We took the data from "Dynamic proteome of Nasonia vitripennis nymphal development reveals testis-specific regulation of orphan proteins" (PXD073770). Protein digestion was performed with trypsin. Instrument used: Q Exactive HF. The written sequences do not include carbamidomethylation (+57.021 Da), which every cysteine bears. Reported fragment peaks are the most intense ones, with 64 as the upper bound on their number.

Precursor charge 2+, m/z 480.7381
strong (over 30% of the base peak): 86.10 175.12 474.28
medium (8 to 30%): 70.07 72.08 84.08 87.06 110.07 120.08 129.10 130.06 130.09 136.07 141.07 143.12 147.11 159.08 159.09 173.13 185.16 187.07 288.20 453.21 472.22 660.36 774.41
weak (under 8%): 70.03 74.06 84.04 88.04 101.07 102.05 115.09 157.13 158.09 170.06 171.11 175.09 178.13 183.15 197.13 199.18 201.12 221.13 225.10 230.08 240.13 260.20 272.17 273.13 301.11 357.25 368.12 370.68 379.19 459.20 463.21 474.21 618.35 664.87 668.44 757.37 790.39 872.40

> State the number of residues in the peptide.
Number of residues: 7.

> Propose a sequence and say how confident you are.
ADNWWLR (99%)

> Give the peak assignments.
imm L/I 86.10
imm N 87.06
imm D 88.04
y1-NH3 158.09
a2 159.08
imm W 159.09
y1 175.12
b2 187.07
int. DN 230.08
y2 288.20
b3 301.11
y5-NH3(2+) 379.19
prec-NH3(2+) 472.22
y3 474.28
y4 660.36
y5-NH3 757.37
y5 774.41
y6-NH3 872.40

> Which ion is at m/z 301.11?
m/z 301.11 is b3: the first 3 residues (ADN), charge 1+.